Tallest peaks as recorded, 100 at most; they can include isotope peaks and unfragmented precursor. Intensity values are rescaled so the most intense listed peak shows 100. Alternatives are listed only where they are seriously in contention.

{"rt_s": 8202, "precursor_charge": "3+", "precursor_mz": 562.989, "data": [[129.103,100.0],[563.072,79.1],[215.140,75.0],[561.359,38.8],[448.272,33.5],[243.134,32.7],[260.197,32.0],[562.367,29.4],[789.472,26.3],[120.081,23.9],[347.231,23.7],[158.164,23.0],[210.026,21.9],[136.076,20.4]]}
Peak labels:
y_1-H2O 129.10
a_2 215.14
b_2 243.13
y_2 260.20
y_3 347.23
y_4 448.27
y_5 561.36
y_5 iso1 562.37
y_7 789.47
Putative IDs: {"LEDVKEIADILTSLK": "probable"}
Modifications: none; Elemental formula: C75H131N17O26; Theoretical neutral mass: 1685.9451 Da; From protein: Uncharacterized protein (LtaPh_3021500, A0A640KTF1); Position in protein: 216-230; Measured neutral mass: 1685.945 Da

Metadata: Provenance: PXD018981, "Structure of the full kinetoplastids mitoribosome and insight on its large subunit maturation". Species listed for the study: Leishmania tarentolae and Trypanosoma cruzi cruzi. Digest: trypsin. The peptides were measured on Q Exactive.